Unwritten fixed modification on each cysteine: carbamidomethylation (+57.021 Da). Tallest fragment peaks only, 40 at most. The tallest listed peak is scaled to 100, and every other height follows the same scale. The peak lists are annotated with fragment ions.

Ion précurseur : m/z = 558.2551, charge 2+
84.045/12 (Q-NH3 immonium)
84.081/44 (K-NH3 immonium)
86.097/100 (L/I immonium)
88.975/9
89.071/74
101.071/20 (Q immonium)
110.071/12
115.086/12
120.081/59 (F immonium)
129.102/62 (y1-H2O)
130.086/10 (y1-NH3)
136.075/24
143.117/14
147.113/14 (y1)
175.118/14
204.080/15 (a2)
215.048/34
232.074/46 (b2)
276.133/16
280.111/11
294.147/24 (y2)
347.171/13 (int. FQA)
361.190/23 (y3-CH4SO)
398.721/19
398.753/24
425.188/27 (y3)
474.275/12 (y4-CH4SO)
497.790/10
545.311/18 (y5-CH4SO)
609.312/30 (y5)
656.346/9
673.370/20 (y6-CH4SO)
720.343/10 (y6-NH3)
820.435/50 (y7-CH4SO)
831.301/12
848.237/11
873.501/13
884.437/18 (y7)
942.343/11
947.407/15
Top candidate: ACFQAIMM[Oxidation]K (0.95)
Molecular formula: C47H78N12O13S3 | Precursor mass error: -1.5 ppm | Cleavages seen: 5 of 8 | From protein: cGMP-dependent protein kinase 1 (cGK1, E7BBH9) | Organism: Schistosoma mansoni | Measured neutral mass: 1114.496 Da

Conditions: Sample source (organism): Schistosoma mansoni. The sample: material: esophageal fragment of adult worm; time: adult, 45 days after mouse infection. Proteolysis: trypsin. Spectra were acquired on Q Exactive HF.